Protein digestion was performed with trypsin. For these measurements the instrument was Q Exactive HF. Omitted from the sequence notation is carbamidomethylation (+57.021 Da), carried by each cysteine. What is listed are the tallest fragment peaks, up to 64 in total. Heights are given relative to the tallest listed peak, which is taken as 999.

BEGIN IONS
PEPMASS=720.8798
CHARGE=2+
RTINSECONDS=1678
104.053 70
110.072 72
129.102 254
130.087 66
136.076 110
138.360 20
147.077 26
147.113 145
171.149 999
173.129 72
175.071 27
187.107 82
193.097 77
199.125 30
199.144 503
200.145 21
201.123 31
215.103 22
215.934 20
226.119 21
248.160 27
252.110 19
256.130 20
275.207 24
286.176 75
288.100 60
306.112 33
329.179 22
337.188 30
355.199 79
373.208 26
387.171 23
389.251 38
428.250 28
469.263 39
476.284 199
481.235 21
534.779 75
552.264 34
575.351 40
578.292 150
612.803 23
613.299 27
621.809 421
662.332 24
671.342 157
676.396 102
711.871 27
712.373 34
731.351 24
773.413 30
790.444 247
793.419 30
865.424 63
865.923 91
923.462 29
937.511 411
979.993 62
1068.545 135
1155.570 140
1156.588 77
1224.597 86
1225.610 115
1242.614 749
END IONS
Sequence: VVASM[Oxidation]FNTVSNKK
Estimated confidence: low, 50%
Other contenders: VVSAM[Oxidation]FNTVSNKK [low, 45%]
The order of two neighbouring residues is in doubt.
Annotation for the leading candidate: [(104.053, "immonium M"), (129.102, "y1-H2O"), (130.087, "y1-NH3"), (147.113, "y1"), (171.149, "a2"), (173.129, "internal TV-CO"), (187.107, "internal VS"), (199.144, "b2"), (200.145, "b2 13C"), (201.123, "internal TV"), (275.207, "y2"), (288.100, "internal ASM[Oxidation]-H2O"), (306.112, "internal ASM[Oxidation]"), (389.251, "y3"), (469.263, "y8 2+"), (476.284, "y4"), (575.351, "y5"), (612.803, "y11-H2O 2+"), (613.299, "y11-NH3 2+"), (621.809, "y11 2+"), (662.332, "y12-H2O 2+"), (671.342, "y12 2+"), (676.396, "y6"), (711.871, "precursor-H2O 2+"), (712.373, "precursor-NH3 2+"), (773.413, "y7-NH3"), (790.444, "y7"), (937.511, "y8"), (1224.597, "y11-H2O"), (1225.610, "y11-H2O 13C"), (1242.614, "y11")]